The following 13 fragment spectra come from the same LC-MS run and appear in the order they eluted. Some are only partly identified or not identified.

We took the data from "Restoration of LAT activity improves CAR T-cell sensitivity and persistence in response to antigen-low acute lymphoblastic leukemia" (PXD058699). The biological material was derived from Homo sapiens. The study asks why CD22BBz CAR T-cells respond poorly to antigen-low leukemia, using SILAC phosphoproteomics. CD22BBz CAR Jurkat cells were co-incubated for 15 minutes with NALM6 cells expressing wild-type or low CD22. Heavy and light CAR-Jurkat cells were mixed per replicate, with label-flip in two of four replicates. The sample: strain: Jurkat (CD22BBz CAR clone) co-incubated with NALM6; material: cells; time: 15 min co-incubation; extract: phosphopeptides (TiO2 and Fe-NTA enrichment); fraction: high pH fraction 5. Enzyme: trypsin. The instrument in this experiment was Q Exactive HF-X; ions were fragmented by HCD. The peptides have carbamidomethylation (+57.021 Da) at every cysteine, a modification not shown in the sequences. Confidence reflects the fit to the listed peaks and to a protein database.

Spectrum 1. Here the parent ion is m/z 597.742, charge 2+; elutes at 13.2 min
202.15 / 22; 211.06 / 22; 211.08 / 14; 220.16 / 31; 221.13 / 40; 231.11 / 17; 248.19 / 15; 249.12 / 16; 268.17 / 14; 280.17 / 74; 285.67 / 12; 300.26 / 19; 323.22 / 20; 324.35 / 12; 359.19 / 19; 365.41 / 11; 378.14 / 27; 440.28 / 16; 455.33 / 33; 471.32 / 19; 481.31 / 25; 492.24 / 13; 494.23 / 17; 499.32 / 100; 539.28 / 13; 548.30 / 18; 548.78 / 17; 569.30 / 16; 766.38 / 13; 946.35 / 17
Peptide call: FTATM(+15.99)ST(+79.97)PDK
Certainty: 0.30
Also possible: FTATM(+15.99)S(+79.97)TPDK - 0.20; FTAT(+79.97)M(+15.99)STPDK - 0.10
Positional isomers that this scan does not fully resolve.
Peak assignments for the leading candidate: 221.13 a2 | 231.11 b2-18 | 249.12 b2 | 359.19 y3 | 946.35 y8

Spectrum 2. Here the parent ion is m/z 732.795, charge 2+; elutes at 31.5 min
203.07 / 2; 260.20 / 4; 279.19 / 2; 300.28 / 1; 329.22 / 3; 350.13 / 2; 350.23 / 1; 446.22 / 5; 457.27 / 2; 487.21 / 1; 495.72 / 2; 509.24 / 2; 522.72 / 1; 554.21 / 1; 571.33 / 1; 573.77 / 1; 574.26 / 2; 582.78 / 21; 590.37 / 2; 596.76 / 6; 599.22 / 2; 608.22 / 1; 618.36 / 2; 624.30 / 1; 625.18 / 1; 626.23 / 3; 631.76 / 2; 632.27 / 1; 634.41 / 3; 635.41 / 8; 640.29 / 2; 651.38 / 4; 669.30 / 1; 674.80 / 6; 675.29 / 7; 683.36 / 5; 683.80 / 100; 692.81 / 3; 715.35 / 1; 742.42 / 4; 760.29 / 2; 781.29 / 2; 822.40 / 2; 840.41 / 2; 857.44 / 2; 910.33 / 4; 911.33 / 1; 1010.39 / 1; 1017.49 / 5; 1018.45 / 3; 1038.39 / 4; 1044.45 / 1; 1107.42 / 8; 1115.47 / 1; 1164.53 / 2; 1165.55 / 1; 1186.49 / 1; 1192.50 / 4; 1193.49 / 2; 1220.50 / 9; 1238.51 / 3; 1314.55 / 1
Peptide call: SDFCDREQS(+79.97)LK
Certainty: 0.99
Bonds covered: 7 of 10; Stretches of unproven order: S1-D2, C4-D5, L10-K11
Peak assignments: 203.07 b2 | 260.20 y2 | 329.22 y3-98 | 350.13 b3 | 457.27 y4-98 | 509.24 y8-98^2+ | 554.21 b9-98^2+ | 582.78 y9-98^2+ | 625.18 b5 | 631.76 y9^2+ | 640.29 y10-98^2+ | 683.80 precursor-98^2+ | 742.42 y6-98 | 781.29 b6 | 822.40 y6-18 | 840.41 y6 | 857.44 y7-98 | 910.33 b7 | 1010.39 a8 | 1017.49 y8-98 | 1038.39 b8 | 1107.42 b9-98 | 1115.47 y8 | 1164.53 y9-98 | 1220.50 b10-98

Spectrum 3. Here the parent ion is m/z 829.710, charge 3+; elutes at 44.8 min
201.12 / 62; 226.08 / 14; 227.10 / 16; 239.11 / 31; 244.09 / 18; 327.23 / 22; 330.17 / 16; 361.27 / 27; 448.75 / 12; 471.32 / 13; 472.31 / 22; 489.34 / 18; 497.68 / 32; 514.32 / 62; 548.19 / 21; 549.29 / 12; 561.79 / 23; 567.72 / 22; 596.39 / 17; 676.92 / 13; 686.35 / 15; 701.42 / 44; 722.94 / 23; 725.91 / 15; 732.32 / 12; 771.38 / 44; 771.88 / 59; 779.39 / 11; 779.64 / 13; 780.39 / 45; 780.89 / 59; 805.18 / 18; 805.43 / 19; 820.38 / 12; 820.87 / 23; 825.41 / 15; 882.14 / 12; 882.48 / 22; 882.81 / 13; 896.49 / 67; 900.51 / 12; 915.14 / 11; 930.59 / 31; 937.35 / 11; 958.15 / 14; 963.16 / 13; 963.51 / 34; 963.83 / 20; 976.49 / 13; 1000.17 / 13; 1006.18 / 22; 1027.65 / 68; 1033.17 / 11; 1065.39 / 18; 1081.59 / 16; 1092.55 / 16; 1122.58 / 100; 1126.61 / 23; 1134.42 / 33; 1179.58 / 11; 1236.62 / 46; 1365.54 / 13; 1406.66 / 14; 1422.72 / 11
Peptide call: THS(+79.97)AASSSQGASVNPEPLHSSLDK
Certainty: 0.80
Also possible: T(+79.97)HSAASSSQGASVNPEPLHSSLDK - 0.05
Positional isomers that this scan does not fully resolve.
Peak assignments for the leading candidate: 239.11 b2 | 448.75 y8^2+ | 497.68 b10^2+ | 548.19 b5 | 549.29 y5 | 561.79 y10^2+ | 567.72 b12-18^2+ | 686.35 y6 | 896.49 y8 | 937.35 b9 | 1065.39 b11 | 1122.58 y10 | 1134.42 b12-18 | 1236.62 y11 | 1365.54 b14 | 1422.72 y13

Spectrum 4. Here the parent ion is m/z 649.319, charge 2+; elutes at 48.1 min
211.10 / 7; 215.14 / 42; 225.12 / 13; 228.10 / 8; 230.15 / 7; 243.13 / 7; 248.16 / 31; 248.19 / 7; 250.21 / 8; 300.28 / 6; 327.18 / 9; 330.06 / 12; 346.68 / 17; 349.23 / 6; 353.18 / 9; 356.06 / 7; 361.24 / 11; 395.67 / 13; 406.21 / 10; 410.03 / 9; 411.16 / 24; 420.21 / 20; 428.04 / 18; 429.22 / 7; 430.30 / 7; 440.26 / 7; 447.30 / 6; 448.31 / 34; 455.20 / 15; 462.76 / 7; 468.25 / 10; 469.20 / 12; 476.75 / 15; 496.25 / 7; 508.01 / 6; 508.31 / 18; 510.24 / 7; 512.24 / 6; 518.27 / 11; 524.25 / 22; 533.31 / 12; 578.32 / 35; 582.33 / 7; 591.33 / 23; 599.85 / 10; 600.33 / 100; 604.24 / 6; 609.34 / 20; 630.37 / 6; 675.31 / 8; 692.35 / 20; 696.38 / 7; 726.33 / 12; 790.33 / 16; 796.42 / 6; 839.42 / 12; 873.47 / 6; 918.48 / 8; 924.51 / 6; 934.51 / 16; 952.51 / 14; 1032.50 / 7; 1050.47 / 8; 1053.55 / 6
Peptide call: RTS(+79.97)IHDFLTK
Certainty: 0.75
Also possible: RT(+79.97)SIHDFLTK - 0.25
Positional isomers that this scan does not fully resolve.
Peak assignments for the leading candidate: 230.15 y2-18 | 248.16 y2 | 327.18 b3-98 | 346.68 b6-98^2+ | 361.24 y3 | 395.67 b6^2+ | 420.21 b7-98^2+ | 440.26 b4-98 | 469.20 b7^2+ | 476.75 b8-98^2+ | 508.31 y4 | 600.33 precursor-98^2+ | 692.35 b6-98 | 790.33 b6 | 839.42 b7-98 | 952.51 b8-98 | 1050.47 b8 | 1053.55 b9-98

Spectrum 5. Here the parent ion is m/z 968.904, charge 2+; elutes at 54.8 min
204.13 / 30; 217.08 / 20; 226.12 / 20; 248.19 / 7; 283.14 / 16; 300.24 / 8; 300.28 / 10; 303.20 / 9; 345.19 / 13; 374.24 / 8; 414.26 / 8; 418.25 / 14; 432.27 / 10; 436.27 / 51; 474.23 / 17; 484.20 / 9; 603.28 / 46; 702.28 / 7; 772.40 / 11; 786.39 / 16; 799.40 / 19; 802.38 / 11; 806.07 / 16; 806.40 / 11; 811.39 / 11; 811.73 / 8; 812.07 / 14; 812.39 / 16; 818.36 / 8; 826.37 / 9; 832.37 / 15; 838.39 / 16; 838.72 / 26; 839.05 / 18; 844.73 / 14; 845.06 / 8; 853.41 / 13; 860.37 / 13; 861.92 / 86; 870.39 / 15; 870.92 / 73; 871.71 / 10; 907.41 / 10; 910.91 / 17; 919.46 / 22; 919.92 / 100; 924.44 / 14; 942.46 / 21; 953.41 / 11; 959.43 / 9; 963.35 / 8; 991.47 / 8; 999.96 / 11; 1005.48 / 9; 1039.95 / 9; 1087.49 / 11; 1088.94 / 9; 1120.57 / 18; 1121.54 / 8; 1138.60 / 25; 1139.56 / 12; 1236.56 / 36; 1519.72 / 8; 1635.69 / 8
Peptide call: FS(+79.97)KEEPVSS(+79.97)GPEEAVGK
Certainty: 0.85
Also possible: FS(+79.97)KEEPVS(+79.97)SGPEEAVGK - 0.10
Positional isomers that this scan does not fully resolve.
Bonds covered: 6 of 16; Stretches of unproven order: F1-E5, P6-S8, G10-E13, G16-K17
Peak assignments for the leading candidate: 204.13 y2 | 303.20 y3 | 345.19 b3-98 | 374.24 y4 | 474.23 b4-98 | 603.28 b5-98 | 786.39 y8 | 799.40 b7-98 | 818.36 b15-98^2+ | 919.92 precursor-98^2+ | 942.46 y10-98 | 953.41 y9 | 1236.56 y12 | 1635.69 b15-98

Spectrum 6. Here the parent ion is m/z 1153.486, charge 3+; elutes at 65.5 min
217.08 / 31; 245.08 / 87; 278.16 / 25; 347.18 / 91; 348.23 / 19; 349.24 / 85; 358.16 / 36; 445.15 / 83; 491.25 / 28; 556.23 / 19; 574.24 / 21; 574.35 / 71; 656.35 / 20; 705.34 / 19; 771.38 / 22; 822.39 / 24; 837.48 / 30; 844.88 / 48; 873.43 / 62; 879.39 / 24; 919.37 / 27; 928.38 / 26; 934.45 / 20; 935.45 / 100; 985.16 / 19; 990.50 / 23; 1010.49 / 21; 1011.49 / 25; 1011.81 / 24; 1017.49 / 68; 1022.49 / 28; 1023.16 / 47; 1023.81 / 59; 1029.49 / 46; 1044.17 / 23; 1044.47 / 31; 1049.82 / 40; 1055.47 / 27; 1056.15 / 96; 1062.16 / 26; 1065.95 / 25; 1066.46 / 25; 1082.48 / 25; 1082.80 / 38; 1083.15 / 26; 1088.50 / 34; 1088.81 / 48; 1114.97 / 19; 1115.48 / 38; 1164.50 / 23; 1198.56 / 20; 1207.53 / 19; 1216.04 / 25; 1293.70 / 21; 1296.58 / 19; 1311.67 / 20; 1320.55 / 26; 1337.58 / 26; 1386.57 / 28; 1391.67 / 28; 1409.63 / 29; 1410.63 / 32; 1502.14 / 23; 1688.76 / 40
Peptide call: DELTDLDQSNVTEET(+79.97)PEGEEHHPVADTENK
Certainty: 0.50
Also possible: DELTDLDQSNVT(+79.97)EETPEGEEHHPVADTENK - 0.25; DELTDLDQS(+79.97)NVTEETPEGEEHHPVADTENK - 0.10
Positional isomers that this scan does not fully resolve.
Peak assignments for the leading candidate: 217.08 a2 | 245.08 b2 | 358.16 b3 | 491.25 y4 | 556.23 b5-18 | 574.24 b5 | 844.88 y15^2+ | 873.43 y8 | 1010.49 y9 | 1011.49 y9 M+1 | 1065.95 y19-98^2+ | 1114.97 y19^2+ | 1115.48 y20-98^2+ | 1164.50 y20^2+ | 1216.04 y22-98^2+ | 1320.55 y23-17^2+ | 1337.58 y24-98^2+ | 1386.57 y24^2+ | 1502.14 y27-98^2+ | 1688.76 y15

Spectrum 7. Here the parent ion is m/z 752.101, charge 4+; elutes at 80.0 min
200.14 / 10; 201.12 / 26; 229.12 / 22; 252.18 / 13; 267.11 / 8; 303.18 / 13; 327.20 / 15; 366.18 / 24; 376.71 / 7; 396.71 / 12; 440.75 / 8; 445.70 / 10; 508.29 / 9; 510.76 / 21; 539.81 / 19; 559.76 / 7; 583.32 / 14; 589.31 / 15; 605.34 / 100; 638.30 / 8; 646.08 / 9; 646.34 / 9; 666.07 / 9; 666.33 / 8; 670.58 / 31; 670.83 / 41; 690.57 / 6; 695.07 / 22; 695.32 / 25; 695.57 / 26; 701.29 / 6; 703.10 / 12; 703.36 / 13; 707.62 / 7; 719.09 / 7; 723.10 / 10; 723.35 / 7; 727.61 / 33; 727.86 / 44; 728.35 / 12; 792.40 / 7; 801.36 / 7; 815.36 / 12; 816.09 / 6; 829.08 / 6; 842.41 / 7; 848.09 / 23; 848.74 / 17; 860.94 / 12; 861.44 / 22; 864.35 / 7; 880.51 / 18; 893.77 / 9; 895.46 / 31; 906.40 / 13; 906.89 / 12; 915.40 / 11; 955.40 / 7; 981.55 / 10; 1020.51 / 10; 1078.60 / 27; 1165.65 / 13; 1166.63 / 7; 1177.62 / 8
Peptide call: VEHGSGLTRT(+79.97)PSS(+79.97)EEISPTKFPGLYR
Certainty: 0.30
Also possible: VEHGSGLTRT(+79.97)PS(+79.97)SEEISPTKFPGLYR - 0.20; VEHGS(+79.97)GLTRTPSS(+79.97)EEISPTKFPGLYR - 0.15; VEHGS(+79.97)GLTRTPS(+79.97)SEEISPTKFPGLYR - 0.10
Positional isomers that this scan does not fully resolve.
Peak assignments for the leading candidate: 201.12 a2 | 229.12 b2 | 267.11 int. EH | 303.18 y5^2+ | 327.20 int. PTK | 366.18 b3 | 376.71 y6^2+ | 440.75 y7^2+ | 508.29 y4 | 510.76 b10-98^2+ | 539.81 y9^2+ | 559.76 b10^2+ | 583.32 y10^2+ | 605.34 y5 | 695.07 y24^4+ | 695.32 y24^4+ M+1 | 695.57 y24^4+ M+2 | 727.61 precursor-98^4+ | 727.86 precursor-98^4+ M+1 | 880.51 y7 | 895.46 y16-98^2+ | 915.40 b17-98^2+ | 955.40 b17-18^2+ | 981.55 y8 | 1020.51 b10-98 | 1078.60 y9 | 1165.65 y10

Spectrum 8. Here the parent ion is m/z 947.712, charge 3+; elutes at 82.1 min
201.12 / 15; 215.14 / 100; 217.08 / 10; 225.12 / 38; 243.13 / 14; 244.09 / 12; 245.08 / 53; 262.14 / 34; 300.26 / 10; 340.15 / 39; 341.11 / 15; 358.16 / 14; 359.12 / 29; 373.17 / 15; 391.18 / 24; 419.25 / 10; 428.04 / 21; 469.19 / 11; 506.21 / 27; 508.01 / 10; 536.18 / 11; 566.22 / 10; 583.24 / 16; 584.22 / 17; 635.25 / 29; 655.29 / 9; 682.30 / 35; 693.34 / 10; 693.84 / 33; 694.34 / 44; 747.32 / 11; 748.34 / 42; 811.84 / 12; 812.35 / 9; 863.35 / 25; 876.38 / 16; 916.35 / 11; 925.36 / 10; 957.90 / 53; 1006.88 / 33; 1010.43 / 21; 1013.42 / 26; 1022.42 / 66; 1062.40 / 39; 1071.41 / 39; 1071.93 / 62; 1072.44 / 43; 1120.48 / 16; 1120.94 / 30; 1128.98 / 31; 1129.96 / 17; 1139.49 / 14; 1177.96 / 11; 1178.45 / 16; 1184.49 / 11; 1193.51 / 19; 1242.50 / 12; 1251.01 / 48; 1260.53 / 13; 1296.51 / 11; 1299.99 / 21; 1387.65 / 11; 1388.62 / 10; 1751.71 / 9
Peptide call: ELDENVEYEERES(+79.97)EFDIEDEDK
Certainty: 0.99
Bonds covered: 13 of 21; Stretches of unproven order: E1-L2, E9-E14, F15-D16, D21-K22
Peak assignments: 215.14 a2 | 217.08 int. DE-28 | 225.12 b2-18 | 243.13 b2 | 244.09 int. EN | 245.08 int. DE | 262.14 y2 | 340.15 b3-18 | 341.11 int. DEN-18 | 358.16 b3 | 359.12 int. DEN | 373.17 y3-18 | 391.18 y3 | 469.19 b4-18 | 506.21 y4 | 583.24 b5-18 | 584.22 b5-17 | 635.25 y5 | 682.30 b6-18 | 747.32 y12-98^2+ | 748.34 y6 | 811.84 y13-98^2+ | 916.35 b14^2+ | 925.36 y14^2+ | 957.90 y15-98^2+ | 1006.88 y15^2+ | 1010.43 y8 | 1022.42 y16-98^2+ | 1062.40 y16-18^2+ | 1071.41 y16^2+ | 1120.94 y17^2+ | 1128.98 y18-98^2+ | 1177.96 y18^2+ | 1251.01 y20-98^2+ | 1299.99 y20^2+

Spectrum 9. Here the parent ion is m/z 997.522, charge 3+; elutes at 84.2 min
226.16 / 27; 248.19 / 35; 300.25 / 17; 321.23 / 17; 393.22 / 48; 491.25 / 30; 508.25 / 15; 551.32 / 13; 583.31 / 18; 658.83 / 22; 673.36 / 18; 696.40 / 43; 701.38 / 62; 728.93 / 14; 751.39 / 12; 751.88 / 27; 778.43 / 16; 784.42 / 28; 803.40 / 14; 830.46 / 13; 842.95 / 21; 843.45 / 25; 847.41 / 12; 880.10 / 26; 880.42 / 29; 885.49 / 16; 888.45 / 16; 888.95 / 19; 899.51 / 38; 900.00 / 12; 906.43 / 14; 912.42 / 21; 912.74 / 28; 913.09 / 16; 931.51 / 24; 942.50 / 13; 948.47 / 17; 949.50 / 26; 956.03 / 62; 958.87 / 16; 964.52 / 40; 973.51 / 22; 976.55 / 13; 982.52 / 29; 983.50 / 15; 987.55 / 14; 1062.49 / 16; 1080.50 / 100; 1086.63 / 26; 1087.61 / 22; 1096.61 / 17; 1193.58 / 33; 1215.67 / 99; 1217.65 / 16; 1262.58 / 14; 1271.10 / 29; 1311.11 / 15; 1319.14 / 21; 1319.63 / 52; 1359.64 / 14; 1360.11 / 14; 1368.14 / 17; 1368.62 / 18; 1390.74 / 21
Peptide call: KPLPDHVSIVEPKDEILPTT(+79.97)PISEQK
Certainty: 0.90
Bonds covered: 11 of 25; Stretches of unproven order: K1-P2, L3-D5, H6-I9, P12-D14, P18-T20, P21-I22, S23-K26
Peak assignments: 226.16 b2 | 321.23 b3-18 | 491.25 y4 | 551.32 b5 | 583.31 int. PKDEI | 696.40 int. PKDEIL | 701.38 y6 | 778.43 b14^2+ | 784.42 y7-98 | 842.95 b15^2+ | 843.45 b15^2+ M+1 | 888.45 y15^2+ | 888.95 y15^2+ M+1 | 956.03 b17^2+ | 982.52 y9-98 | 987.55 b9 | 1062.49 y9-18 | 1080.50 y9 | 1086.63 b10 | 1096.61 b20-98^2+ | 1193.58 y10 | 1215.67 b11

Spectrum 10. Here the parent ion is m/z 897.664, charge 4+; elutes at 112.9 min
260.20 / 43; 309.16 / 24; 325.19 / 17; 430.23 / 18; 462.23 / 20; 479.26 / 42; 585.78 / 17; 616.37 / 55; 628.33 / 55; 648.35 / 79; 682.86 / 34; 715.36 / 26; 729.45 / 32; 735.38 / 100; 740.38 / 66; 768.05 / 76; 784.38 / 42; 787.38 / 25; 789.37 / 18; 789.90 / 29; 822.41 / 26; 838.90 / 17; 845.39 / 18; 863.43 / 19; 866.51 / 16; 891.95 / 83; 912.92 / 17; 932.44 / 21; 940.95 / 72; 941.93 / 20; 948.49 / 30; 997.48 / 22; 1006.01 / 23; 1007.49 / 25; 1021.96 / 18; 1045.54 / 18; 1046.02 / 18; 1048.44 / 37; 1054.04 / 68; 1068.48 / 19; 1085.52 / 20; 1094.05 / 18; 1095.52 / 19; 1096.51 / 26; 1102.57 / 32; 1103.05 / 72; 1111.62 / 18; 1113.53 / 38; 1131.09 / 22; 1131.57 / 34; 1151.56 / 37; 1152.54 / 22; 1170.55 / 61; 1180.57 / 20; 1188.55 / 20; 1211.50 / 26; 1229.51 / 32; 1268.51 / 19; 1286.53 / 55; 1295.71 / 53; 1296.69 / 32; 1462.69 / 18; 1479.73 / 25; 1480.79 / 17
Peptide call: KEELGASS(+79.97)PSYGPPNLGFVDS(+79.97)PSSGTHLGGLELK
Certainty: 0.95
Bonds covered: 16 of 33; Stretches of unproven order: K1-A6, S8-Y11, P14-N15, G17-F18, P22-S23, S24-T26, G29-E32, L33-K34
Peak assignments: 260.20 y2 | 309.16 int. PPN | 325.19 int. PNL | 479.26 int. PPNLG | 616.37 y6 | 628.33 b6 | 648.35 y13^2+ | 682.86 y14-98^2+ | 715.36 b7 | 729.45 y7 | 740.38 y15-98^2+ | 768.05 y22^3+ | 784.38 b8-98 | 789.37 y15^2+ | 789.90 y16-98^2+ | 838.90 y16^2+ | 845.39 b16-18^2+ | 866.51 y8 | 891.95 y18-98^2+ | 932.44 y18-17^2+ | 940.95 y18^2+ | 948.49 y19-98^2+ | 997.48 y19^2+ | 1048.44 b10-18 | 1054.04 y21-98^2+ | 1094.05 y21-18^2+ | 1102.57 y22-98^2+ | 1103.05 y21^2+ | 1111.62 y11 | 1131.09 y23-98^2+ | 1151.56 y22^2+ | 1188.55 b12-98 | 1211.50 b11-18 | 1229.51 b11 | 1268.51 b12-18 | 1286.53 b12 | 1295.71 y13 | 1462.69 y14 | 1479.73 y15-98

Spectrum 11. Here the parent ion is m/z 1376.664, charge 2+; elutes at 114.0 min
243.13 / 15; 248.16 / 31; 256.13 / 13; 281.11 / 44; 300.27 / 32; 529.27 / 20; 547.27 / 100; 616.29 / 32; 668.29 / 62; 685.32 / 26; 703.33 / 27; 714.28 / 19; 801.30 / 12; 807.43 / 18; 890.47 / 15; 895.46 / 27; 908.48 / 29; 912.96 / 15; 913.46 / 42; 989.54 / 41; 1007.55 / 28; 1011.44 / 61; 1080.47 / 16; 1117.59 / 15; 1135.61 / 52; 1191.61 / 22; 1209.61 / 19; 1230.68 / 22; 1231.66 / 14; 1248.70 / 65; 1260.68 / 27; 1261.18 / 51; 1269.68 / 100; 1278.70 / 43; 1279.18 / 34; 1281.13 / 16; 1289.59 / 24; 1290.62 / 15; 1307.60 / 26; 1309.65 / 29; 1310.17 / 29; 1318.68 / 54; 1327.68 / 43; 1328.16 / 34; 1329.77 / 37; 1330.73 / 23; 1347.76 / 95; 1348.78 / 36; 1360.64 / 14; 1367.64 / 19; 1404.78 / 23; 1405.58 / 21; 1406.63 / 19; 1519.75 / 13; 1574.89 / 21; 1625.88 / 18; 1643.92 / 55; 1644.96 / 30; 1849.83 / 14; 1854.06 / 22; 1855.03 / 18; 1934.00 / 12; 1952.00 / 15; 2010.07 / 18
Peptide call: ELLVSQHTVQLVGGLS(+79.97)PLSS(+79.97)PSDTK
Certainty: 0.95
Bonds covered: 14 of 24; Stretches of unproven order: E1-L2, L3-H7, G14-L15, P17-L18, P21-D23, T24-K25
Peak assignments: 243.13 b2 | 248.16 y2 | 529.27 y5-18 | 547.27 y5 | 616.29 y6-98 | 703.33 y7-98 | 714.28 y6 | 801.30 y7 | 807.43 b7 | 890.47 b8-18 | 908.48 b8 | 913.46 y9-98 | 989.54 b9-18 | 1007.55 b9 | 1011.44 y9 | 1080.47 y10-98 | 1117.59 b10-18 | 1135.61 b10 | 1230.68 b11-18 | 1231.66 b11-17 | 1248.70 b11 | 1307.60 y13-98 | 1327.68 precursor-98^2+ | 1329.77 b12-18 | 1330.73 b12-17 | 1347.76 b12 | 1367.64 precursor-18^2+ | 1404.78 b13 | 1405.58 y13 | 1519.75 y15-98 | 1574.89 b15 | 1643.92 b16-98 | 1854.06 b18-98 | 1934.00 b18-18 | 1952.00 b18

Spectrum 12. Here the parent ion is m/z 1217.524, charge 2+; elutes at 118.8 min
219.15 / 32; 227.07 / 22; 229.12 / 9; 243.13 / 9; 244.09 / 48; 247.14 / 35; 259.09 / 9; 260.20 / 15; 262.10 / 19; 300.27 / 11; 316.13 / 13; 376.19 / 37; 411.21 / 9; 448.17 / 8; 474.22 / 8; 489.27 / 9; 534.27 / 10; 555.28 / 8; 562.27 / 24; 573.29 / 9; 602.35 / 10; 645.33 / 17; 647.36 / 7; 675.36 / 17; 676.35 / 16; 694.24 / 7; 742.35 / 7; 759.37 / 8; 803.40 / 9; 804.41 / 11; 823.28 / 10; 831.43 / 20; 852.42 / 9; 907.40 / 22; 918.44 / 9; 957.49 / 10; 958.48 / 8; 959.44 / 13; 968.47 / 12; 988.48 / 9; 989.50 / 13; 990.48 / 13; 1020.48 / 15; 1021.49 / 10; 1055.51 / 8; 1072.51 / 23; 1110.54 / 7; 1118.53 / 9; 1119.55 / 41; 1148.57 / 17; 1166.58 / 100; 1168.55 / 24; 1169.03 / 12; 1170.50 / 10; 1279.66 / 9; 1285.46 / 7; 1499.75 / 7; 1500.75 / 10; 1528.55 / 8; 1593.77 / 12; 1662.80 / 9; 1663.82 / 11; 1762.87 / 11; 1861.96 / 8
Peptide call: GYLT(+79.97)DLNS(+79.97)MIPTHGGDINDIK
Certainty: 0.90
Bonds covered: 7 of 20; Stretches of unproven order: G1-M9, P11-T12, G14-D16, N18-D19, I20-K21
Peak assignments: 260.20 y2 | 489.27 y4 | 602.35 y5 | 645.33 b6-98 | 759.37 b7-98 | 831.43 y8 | 968.47 y9 | 1148.57 y11-18 | 1166.58 y11 | 1168.55 precursor-98^2+ | 1170.50 b10-98 | 1279.66 y12 | 1593.77 y15-98

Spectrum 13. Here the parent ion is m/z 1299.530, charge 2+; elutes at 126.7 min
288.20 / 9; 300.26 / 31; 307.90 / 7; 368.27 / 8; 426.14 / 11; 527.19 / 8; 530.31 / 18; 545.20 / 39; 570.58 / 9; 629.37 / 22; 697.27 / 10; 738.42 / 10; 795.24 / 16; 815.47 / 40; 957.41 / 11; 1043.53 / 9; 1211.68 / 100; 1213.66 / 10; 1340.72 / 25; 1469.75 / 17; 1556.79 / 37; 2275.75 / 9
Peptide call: (+42.01)-MNSS(+79.97)TS(+79.97)TMSEEPDALSVVNQLR
Certainty: 0.35
Also possible: (+42.01)-MNS(+79.97)STS(+79.97)TMSEEPDALSVVNQLR - 0.15; (+42.01)-MNSST(+79.97)S(+79.97)TMSEEPDALSVVNQLR - 0.10; (+42.01)-MNSS(+79.97)TST(+79.97)MSEEPDALSVVNQLR - 0.05
Positional isomers that this scan does not fully resolve.
Peak assignments for the leading candidate: 288.20 y2 | 530.31 y4 | 545.20 b5-98 | 629.37 y5 | 815.47 y7 | 1211.68 y11 | 1340.72 y12 | 1469.75 y13 | 1556.79 y14